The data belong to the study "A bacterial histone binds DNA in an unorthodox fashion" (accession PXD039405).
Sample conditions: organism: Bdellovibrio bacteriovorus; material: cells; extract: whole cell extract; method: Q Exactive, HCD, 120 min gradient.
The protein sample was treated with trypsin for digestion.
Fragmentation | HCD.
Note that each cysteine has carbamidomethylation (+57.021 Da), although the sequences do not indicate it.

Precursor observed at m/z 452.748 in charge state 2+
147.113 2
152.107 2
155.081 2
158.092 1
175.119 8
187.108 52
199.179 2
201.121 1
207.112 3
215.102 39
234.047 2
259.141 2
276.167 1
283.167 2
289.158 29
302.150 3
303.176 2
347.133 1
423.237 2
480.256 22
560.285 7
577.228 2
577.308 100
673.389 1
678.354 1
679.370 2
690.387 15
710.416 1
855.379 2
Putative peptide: DVLPGFTR
Conf.: 0.99
Mods: none; Molecular formula: C41H65N11O12; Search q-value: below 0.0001; Organism: Bdellovibrio bacteriovorus; Neutral mass: 903.481 Da
Labelled peaks: int(PG) 155.081; y1-NH3 158.092; y1 175.119; a2 187.108; b2 215.102; y2-NH3 259.141; y2 276.167; y5²⁺ 289.158; int(PGF) 302.150; y3 423.237; y4 480.256; y5-NH3 560.285; y5 577.308; y6 690.387